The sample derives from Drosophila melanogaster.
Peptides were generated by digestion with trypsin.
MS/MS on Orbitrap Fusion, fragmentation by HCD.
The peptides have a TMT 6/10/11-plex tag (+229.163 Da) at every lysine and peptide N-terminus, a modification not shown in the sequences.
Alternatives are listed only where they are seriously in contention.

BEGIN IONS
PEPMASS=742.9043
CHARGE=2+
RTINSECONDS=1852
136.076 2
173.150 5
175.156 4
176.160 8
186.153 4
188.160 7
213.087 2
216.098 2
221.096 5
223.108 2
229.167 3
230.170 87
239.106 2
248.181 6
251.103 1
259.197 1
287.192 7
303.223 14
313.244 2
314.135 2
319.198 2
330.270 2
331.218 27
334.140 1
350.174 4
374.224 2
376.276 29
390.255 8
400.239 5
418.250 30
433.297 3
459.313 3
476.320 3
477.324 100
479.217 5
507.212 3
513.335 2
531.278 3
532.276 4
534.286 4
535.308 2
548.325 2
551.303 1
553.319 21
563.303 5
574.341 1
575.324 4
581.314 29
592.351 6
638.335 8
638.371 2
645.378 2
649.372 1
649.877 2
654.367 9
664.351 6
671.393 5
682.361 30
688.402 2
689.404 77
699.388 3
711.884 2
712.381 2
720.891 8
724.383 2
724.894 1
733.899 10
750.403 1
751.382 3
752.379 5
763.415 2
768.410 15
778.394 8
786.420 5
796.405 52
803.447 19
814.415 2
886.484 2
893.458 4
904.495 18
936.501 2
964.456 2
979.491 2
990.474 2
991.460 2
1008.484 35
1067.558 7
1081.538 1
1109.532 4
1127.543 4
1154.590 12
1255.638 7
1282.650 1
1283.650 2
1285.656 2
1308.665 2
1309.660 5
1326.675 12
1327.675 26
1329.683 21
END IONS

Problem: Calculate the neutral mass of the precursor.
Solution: With 1.00728 as the proton mass, (m/z − 1.00728) × 2 = 1483.794 Da.

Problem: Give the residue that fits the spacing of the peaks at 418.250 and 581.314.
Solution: gap=163.064; residue=tyrosine (Y); residue mass=163.063

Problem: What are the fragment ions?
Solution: y1+ = 376.276 | y2+ = 477.324 | y3+ = 592.351 | y4+ = 689.404 | y5+ = 803.447 | y6+ = 904.495 | y7+ = 1067.558 | y7++ = 534.286 | y8+ = 1154.590 | b1+ = 331.218 | b2+ = 418.250 | b3+ = 581.314 | b4+ = 682.361 | b5+ = 796.405 | b6+ = 893.458 | b7+ = 1008.484 | b8+ = 1109.532 | y2-H2O+ = 459.313 | y3-H2O+ = 574.341 | y3-NH3+ = 575.324 | y4-H2O+ = 671.393 | y5-NH3+ = 786.420 | y6-H2O+ = 886.484 | b2-H2O+ = 400.239 | b3-H2O+ = 563.303 | b4-H2O+ = 664.351 | b5-H2O+ = 778.394 | b7-H2O+ = 990.474 | b7-NH3+ = 991.460 | a1+ = 303.223 | a2+ = 390.255 | a3+ = 553.319 | a4+ = 654.367 | a5+ = 768.410 | a8+ = 1081.538 | p-H2O++ = 733.899 | internal-PD = 213.087 | internal-TN = 216.098 | internal-SY-CO = 223.108 | internal-SY = 251.103 | internal-PDT = 314.135 | immonium Y = 136.076 | cleaved tag = 230.170

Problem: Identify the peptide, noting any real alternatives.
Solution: TSYTNPDTK (99%)

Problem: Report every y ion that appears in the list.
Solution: y1, y2, y3, y4, y5, y6, y7 and y8.

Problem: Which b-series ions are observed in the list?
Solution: b1, b2, b3, b4, b5, b6, b7 and b8.

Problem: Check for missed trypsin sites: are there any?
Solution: The peptide contains none.

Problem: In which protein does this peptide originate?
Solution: Uncharacterized protein, isoform D (BcDNA:GH07466, A0A0B4KH77), residues 413 to 421; the same sequence is also encoded elsewhere (other genes: 2).